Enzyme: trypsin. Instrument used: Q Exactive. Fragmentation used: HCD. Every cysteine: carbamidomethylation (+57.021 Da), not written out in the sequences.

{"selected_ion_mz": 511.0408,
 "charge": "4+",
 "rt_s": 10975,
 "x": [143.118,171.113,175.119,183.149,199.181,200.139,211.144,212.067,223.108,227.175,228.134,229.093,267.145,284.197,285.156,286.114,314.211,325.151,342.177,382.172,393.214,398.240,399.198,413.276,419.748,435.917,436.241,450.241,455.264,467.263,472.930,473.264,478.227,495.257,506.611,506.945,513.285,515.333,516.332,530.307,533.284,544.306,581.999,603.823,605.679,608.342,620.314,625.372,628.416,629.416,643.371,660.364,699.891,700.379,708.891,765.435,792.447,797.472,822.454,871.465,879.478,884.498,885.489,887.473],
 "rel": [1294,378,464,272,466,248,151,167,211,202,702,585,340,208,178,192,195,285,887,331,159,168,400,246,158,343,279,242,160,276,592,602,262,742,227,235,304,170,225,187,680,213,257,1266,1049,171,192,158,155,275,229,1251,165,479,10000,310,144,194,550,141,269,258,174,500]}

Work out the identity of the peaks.
m/z 143.118: a2
m/z 171.113: b2
m/z 175.119: y1
m/z 183.149: int(LP-CO)
m/z 199.181: int(LI-CO)
m/z 200.139: int(IN-CO)
m/z 211.144: int(LP)
m/z 227.175: int(LI)
m/z 228.134: int(IN)
m/z 229.093: int(NN)
m/z 267.145: y4^2
m/z 284.197: b3
m/z 342.177: int(INN)
m/z 398.240: b4
m/z 455.264: int(LINN)
m/z 472.930: y12^3
m/z 473.264: y12^3 iso1
m/z 495.257: b5-NH3
m/z 513.285: y9-H2O^2
m/z 530.307: int(PLYR)
m/z 533.284: y4
m/z 603.823: y10^2
m/z 608.342: b6-NH3
m/z 620.314: y5
m/z 625.372: b6
m/z 660.364: y11^2
m/z 699.891: y12-H2O^2
m/z 700.379: y12-NH3^2
m/z 708.891: y12^2
m/z 765.435: y13^2
m/z 822.454: y14^2
m/z 879.478: y15^2
m/z 887.473: y8

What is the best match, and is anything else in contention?
GLINNLPLYRPGISPNFR (0.99)

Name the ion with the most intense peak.
m/z 708.891 is labelled y12^2, which refers to the last 12 residues (PLYRPGISPNFR), charge 2+.

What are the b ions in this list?
b2, b3, b4 and b6.